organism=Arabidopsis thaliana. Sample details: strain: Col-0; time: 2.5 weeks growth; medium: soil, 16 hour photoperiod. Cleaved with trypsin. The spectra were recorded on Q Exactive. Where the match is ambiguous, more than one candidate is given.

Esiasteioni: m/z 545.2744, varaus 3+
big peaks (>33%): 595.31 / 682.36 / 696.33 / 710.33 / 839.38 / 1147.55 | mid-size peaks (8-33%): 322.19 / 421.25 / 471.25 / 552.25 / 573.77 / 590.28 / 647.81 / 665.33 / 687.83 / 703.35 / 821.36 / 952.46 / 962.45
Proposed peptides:
1. IKDNPNIEDC[+71.0371]VFR (confidence 85%)
Mass error: +5.1 ppm | Explained intensity: 68% | Bond coverage: 6 of 12 | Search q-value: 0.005 | Measured neutral mass: 1632.801 Da | Residues the ladder does not order: I1-N4, P5-N6, V11-R13
Ions assigned: y6 (839.38), y5 (710.33), y4 (595.31), b6 (682.36), y9-NH3++ (573.77), y6-H2O (821.36), b11-H2O++ (647.81), y7 (952.46), b6-NH3 (665.33), y3 (421.25), b4 (471.25)